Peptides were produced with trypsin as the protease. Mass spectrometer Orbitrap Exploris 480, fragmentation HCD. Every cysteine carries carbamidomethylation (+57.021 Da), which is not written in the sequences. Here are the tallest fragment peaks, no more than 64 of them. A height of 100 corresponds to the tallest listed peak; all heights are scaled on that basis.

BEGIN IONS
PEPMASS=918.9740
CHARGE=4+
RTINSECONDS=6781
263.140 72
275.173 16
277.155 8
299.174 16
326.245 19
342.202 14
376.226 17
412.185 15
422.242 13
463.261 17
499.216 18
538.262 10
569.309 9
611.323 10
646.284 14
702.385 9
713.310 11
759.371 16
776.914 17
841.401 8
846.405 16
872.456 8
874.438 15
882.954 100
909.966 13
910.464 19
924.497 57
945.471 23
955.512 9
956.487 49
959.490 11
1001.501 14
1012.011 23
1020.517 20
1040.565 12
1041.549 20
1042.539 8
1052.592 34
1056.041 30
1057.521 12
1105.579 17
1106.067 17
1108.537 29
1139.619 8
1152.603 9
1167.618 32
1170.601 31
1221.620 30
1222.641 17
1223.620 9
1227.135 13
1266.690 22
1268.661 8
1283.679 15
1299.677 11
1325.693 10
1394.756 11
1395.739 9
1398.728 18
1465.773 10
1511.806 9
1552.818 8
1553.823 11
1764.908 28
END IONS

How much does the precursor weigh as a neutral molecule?
A neutral mass of 3671.867 Da follows from (m/z − 1.00728) × 4.

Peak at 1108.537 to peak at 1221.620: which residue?
Observed difference: 113.083. Matching residue: leucine or isoleucine (L/I). Residue mass: 113.084.

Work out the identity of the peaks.
263.140: b2
277.155: internal-YI
299.174: internal-VAQ
342.202: internal-LEV
376.226: b3
412.185: internal-PAAGD
463.261: b4
499.216: internal-PDSAQ
702.385: b7
776.914: y13++
874.438: b9
882.954: y15++
924.497: y7
945.471: b10
956.487: y16++
1012.011: y17-NH3++
1020.517: y17++
1052.592: y8
1056.041: y18++
1105.579: y19++
1108.537: b11
1167.618: y9
1221.620: b12
1266.690: y10
1394.756: y11
1465.773: y12
1552.818: y13
1553.823: y13 iso1
1764.908: y15

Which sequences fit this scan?
VYISPAAGDAYLLEVAQFPDSAQVDKPTQFYIR (confident)

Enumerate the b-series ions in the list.
b2, b3, b4, b7, b9, b10, b11 and b12.